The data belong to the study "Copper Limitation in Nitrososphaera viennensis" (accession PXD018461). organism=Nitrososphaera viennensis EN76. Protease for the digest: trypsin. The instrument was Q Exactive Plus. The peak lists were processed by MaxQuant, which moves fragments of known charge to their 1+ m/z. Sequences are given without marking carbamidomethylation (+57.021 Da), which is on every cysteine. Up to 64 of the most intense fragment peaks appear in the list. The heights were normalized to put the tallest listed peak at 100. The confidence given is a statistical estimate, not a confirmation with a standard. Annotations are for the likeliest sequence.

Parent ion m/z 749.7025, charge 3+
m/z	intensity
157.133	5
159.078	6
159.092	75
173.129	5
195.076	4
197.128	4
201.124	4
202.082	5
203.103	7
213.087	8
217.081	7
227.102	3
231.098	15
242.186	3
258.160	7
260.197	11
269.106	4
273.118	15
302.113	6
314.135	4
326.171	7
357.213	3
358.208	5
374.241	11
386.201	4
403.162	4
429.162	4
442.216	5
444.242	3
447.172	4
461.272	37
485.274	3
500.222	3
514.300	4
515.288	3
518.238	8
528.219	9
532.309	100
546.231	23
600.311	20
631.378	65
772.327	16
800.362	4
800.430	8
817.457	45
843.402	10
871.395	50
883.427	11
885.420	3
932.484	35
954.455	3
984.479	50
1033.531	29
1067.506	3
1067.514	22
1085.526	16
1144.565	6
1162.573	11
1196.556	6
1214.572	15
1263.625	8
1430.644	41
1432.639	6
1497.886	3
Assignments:
mz,ion
159.078,b2
159.092,W immonium
202.082,internal-SN
203.103,internal-TE-CO
213.087,internal-TE-H2O
217.081,internal-TD
227.102,internal-PE
231.098,internal-TE
242.186,y2-H2O
260.197,y2
273.118,internal-ASN
302.113,internal-DW
326.171,internal-PEV
357.213,y3-NH3
374.241,y3
386.201,internal-ASNL
403.162,internal-TDW
444.242,y4-NH3
447.172,internal-TETD
461.272,y4
514.300,y5-H2O
515.288,y5-NH3
518.238,a5
528.219,b5-H2O
532.309,y5
546.231,b5
631.378,y6
772.327,b7
800.430,y7-NH3
817.457,y7
843.402,a8
871.395,b8
932.484,y8
984.479,b9
1033.531,y9
1067.514,b10-H2O
1085.526,b10
1144.565,y10-H2O
1162.573,y10
1196.556,b11-H2O
1214.572,b11
1263.625,y11
1430.644,b13
Likeliest peptide: ASYSHPEVLTETDWVASNLK
Estimated probability: 0.99
Elemental formula: C100H151N25O34
Theoretical neutral mass: 2246.0855 Da
Mass error: +0.1 ppm
Share of listed intensity explained: 88%
Bonds covered: 14 of 19
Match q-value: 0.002
Protein: Sulfurtransferase (NVIE_000340, A0A060HM05)
Observed mass: 2246.086 Da
Peptide ends: one end was not made by the enzyme